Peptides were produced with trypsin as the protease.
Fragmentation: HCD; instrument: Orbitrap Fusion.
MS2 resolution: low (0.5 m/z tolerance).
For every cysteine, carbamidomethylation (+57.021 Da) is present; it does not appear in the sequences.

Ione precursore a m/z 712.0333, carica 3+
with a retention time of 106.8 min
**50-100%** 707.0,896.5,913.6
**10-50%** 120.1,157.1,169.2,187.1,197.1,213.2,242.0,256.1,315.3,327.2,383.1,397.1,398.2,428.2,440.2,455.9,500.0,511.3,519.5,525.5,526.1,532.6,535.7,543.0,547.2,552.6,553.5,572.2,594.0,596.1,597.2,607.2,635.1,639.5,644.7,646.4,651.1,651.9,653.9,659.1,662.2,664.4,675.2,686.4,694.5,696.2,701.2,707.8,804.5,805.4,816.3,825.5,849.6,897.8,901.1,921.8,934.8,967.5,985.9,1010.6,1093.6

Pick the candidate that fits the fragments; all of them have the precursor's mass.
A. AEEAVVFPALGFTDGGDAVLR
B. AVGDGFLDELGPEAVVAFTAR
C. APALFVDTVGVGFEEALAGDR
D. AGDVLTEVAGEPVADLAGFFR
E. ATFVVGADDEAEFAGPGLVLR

Final answer: D, AGDVLTEVAGEPVADLAGFFR.

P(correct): 99%
Assigned peaks: 120.1 is imm F, 157.1 is y1-H2O, 526.1 is y4, 547.2 is y10 2+, 597.2 is y5, 646.4 is b14-H2O 2+, 675.2 is y13 2+, 686.4 is b7, 825.5 is y7, 896.5 is y8, 913.6 is b10